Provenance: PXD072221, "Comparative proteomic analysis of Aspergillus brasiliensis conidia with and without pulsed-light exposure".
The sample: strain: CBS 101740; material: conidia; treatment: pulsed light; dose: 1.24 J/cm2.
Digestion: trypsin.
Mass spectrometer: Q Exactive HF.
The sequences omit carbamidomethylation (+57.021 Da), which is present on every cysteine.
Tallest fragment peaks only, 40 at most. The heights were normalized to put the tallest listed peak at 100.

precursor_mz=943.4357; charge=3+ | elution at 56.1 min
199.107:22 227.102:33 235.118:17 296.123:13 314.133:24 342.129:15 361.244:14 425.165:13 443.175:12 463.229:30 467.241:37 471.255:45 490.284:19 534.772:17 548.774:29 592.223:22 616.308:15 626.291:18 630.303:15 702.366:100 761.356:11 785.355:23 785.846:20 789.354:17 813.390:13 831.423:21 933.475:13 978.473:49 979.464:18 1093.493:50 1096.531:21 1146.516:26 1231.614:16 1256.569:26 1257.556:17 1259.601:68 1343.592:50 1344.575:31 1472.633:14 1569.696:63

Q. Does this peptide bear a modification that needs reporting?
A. Yes, deamidation on N9.

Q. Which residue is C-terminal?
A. Lysine, symbol K.

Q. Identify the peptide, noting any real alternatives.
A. IGGKDPHLN[Deamidated]YYPESYDFEPDETIK (95%)

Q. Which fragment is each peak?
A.
361.244 → y3+
490.284 → y4+
702.366 → y6+
978.473 → y8+
1093.493 → y9+
1256.569 → y10+
1343.592 → y11+
1472.633 → y12+
1569.696 → y13+
785.355 → y13++
471.255 → b5+
933.475 → b9+
467.241 → b9++
1096.531 → b10+
548.774 → b10++
1259.601 → b11+
630.303 → b11++
813.390 → y7-H2O+
1231.614 → a11+
199.107 → int. PE-CO
227.102 → int. PE
235.118 → int. PH
296.123 → int. PES-H2O
314.133 → int. PES
342.129 → int. EPD
443.175 → int. PDET
463.229 → int. DPHL
592.223 → int. PESYD
626.291 → int. PHLN[Deamidated]Y
789.354 → int. PHLN[Deamidated]YY

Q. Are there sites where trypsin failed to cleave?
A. 1 left uncut: after K4.

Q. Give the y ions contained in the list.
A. y3, y4, y6, y8, y9, y10, y11, y12 and y13.

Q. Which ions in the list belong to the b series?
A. b5, b9, b10 and b11.

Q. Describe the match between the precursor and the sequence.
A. The theoretical m/z is 943.4361, which gives an error of -0.4 ppm.